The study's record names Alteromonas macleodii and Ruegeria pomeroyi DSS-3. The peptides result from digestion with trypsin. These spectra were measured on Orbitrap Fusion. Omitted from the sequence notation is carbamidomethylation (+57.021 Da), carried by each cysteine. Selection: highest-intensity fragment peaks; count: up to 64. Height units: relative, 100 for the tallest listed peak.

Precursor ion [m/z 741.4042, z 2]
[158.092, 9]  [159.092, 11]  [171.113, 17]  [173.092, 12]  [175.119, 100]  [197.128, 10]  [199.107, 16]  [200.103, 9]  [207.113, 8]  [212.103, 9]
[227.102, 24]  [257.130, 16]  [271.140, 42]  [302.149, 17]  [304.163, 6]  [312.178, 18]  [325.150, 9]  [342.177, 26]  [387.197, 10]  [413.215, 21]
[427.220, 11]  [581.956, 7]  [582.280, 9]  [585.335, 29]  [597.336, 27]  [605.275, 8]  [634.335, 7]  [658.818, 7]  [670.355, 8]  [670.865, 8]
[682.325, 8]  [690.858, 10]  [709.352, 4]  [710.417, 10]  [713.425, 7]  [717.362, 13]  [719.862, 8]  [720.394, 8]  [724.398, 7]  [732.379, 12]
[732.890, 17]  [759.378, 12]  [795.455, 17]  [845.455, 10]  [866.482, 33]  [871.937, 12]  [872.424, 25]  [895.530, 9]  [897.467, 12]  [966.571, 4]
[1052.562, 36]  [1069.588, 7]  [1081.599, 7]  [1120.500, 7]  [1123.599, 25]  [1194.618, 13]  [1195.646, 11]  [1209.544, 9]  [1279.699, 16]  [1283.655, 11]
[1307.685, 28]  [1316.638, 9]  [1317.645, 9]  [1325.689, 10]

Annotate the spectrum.
y1 = 175.119, y2 = 304.163, y5 = 585.335, y9 = 1069.588, b3 = 271.140, b4 = 342.177, b5 = 413.215, b9 = 897.467, b13 = 1307.685, y1-NH3 = 158.092, y8-NH3 = 866.482, y9-NH3 = 1052.562, y10-NH3 = 1123.599, y11-H2O^2 = 597.336, b4-NH3 = 325.150, parent-NH3^2 = 732.890, int AQ = 200.103, immonium W = 159.092

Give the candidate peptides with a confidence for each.
AAQAAWAARPLAER - very strong
Probable co-eluting peptide: TPSDDAGKLPLPDR [z=2] - b2 = 199.107, y3 = 387.197, y6 = 710.417, y8 = 895.530, y9 = 966.571, y10 = 1081.599, y12 = 1283.655